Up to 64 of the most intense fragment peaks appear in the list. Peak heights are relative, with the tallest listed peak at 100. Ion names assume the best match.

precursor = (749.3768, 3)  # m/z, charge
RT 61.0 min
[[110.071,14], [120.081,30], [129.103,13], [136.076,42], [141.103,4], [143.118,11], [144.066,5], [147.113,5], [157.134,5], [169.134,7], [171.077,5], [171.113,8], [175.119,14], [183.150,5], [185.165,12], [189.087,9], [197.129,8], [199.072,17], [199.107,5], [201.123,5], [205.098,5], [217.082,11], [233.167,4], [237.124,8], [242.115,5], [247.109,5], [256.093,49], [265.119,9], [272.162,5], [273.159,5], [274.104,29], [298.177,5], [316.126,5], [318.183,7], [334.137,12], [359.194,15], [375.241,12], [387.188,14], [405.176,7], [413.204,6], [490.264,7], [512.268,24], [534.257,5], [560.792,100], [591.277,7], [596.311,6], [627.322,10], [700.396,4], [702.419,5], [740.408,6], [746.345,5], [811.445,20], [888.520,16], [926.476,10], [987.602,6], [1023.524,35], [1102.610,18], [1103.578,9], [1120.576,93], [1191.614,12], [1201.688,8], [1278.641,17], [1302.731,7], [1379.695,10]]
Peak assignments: {"y10²⁺": 560.792, "y10": 1120.576, "b3-H2O": 256.093, "imm(Y)": 136.076, "y9": 1023.524, "imm(F)": 120.081, "b3": 274.104, "y9²⁺": 512.268, "y7": 811.445, "y12": 1278.641, "b2-H2O": 199.072, "a4": 359.194, "imm(H)": 110.071, "y1": 175.119, "b4": 387.188, "y11": 1191.614, "b2": 217.082, "int(GL-CO)": 143.118, "y5": 627.322, "y8": 926.476, "y13": 1379.695, "a2": 189.087, "int(YT)": 265.119, "int(GL)": 171.113, "y4-NH3²⁺": 237.124, "b6": 591.277, "y4": 490.264, "int(GLF)": 318.183, "y6": 740.408, "y11²⁺": 596.311, "int(YT-H2O)": 247.109, "int(FG)": 205.098, "int(TGL)": 272.162, "b5": 534.257, "int(LS)": 201.123}
Proposed peptides:
1. DTGLFGIYTSAPPDALHDLSR (confidence 99%)
PTMs: none | Chemical formula: C100H152N26O33 | Calculated mass: 2245.1015 Da | Precursor mass error: +3.1 ppm | Intensity explained: 76% | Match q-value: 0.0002 | Neutral mass: 2245.109 Da | Residues the ladder does not order: D1-T2, I7-Y8, D18-S20
Looks chimeric with: VPTVDVSVVDLTVR, charge 2, m/z 749.93; its peaks: b2 197.129, b3 298.177, y6 702.419, y8 888.520, y10 1102.610, y11 1201.688, y12 1302.731

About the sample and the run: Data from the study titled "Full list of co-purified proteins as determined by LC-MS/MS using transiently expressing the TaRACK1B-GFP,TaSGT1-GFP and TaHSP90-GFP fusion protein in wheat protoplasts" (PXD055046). Sample: Triticum aestivum. Sample conditions: material: protoplasts; genotype: transient expression of TaSGT1-GFP; treatment: bait TaSGT1-GFP; time: 16 h after transfection; extract: immunoprecipitation eluate. For digestion, trypsin was used. Fragmentation by HCD.